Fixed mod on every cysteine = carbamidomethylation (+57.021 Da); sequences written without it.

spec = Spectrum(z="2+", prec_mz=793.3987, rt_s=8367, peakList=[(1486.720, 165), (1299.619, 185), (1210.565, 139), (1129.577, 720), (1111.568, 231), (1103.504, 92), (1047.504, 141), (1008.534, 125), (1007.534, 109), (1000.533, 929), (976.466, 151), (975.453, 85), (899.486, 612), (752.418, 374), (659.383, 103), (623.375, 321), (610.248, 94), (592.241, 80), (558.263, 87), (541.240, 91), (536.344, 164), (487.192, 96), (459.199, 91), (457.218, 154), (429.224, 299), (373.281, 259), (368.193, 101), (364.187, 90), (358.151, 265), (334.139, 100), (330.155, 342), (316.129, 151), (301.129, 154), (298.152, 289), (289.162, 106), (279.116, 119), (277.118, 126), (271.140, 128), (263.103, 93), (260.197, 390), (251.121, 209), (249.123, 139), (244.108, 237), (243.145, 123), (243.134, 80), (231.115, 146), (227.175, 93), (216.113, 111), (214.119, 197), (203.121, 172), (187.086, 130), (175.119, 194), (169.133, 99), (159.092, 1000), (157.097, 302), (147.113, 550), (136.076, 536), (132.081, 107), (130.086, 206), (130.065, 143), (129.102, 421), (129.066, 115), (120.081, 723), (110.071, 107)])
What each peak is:
| m/z | ion |
|---|---|
| 147.113 | y1 +K |
| 260.197 | y2 +L |
| 373.281 | y3 +L |
| 536.344 | y4 +Y |
| 623.375 | y5 +S |
| 752.418 | y6 +E |
| 899.486 | y7 +F |
| 1000.533 | y8 +T |
| 1129.577 | y9 +E |
| 1486.720 | y13 |
| 157.097 | b2 +VG |
| 214.119 | b3 +G |
| 271.140 | b4 +G |
| 457.218 | b5 +W |
| 130.086 | y1-NH3 |
| 1111.568 | y9-H2O |
| 129.102 | a2 |
| 243.145 | a4 |
| 429.224 | a5 |
| 216.113 | internal GW-CO |
| 227.175 | internal LL |
| 231.115 | internal TF-H2O |
| 244.108 | internal GW |
| 249.123 | internal TF |
| 277.118 | internal FE |
| 301.129 | internal GGW |
| 316.129 | internal WE |
| 358.151 | internal GGGW |
| 364.187 | internal SYL |
| 120.081 | imm F |
| 136.076 | imm Y |
| 159.092 | imm W |
Plausible peptides:
1) VGGGWETFESYLLK: 99%
Mods: none; Molecular formula: C75H108N16O22; Calculated mass: 1584.7824 Da; Intensity explained: 71%; From protein: Growth arrest-specific 2a (A0A8P4KTK0); Protein's organism: Dicentrarchus labrax; Measured neutral mass: 1584.783 Da; Order taken from the database: none
Likely also present: AGANVMQTFTFYASDDKLENR, 3+, precursor 793.37. Ions: b2 129.066, y1 175.119, y2 289.162, y5 659.383, y8 976.466, y9 1047.504, y10 1210.565

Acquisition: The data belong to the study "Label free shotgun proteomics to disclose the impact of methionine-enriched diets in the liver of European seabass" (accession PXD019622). Biological source: Dicentrarchus labrax. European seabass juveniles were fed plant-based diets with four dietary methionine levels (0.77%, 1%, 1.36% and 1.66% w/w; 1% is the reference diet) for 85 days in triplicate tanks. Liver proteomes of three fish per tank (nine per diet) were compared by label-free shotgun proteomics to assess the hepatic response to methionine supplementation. Conditions of this sample: material: liver; time: 85 days of feeding. Digestion of the proteins employed trypsin. The instrument in this experiment was Q Exactive.